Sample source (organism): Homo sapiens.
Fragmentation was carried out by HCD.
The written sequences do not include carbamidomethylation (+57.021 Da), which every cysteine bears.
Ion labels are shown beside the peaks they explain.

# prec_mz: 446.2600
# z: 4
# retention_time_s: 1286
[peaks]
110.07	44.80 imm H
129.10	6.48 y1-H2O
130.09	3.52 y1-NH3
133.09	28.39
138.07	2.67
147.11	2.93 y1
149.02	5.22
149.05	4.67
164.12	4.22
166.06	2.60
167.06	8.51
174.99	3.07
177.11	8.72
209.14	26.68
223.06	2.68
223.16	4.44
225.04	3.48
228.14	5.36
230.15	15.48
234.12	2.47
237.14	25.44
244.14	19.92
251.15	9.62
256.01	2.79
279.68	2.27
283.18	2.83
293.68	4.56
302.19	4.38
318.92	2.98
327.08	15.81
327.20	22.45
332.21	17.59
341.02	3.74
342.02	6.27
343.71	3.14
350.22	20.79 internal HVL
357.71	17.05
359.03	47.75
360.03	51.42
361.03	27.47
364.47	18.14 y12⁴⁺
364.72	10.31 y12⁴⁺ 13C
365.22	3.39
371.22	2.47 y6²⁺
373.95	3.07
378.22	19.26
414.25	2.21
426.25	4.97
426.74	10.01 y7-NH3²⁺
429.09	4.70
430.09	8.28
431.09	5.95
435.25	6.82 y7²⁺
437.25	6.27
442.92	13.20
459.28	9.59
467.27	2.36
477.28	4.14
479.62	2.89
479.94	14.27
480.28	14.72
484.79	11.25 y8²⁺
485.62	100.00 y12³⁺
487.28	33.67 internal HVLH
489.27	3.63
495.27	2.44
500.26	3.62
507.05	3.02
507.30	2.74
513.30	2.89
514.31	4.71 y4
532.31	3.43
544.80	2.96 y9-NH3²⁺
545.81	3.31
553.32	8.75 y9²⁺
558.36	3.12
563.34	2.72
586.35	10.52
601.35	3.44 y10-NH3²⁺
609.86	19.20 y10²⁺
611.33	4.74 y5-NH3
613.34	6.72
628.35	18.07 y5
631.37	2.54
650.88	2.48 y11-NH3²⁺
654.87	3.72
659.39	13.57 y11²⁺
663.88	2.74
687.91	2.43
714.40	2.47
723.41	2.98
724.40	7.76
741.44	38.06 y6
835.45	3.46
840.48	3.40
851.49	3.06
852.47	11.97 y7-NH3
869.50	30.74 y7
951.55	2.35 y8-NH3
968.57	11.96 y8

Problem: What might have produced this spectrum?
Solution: AQKHVLHVQLNRPNK, probable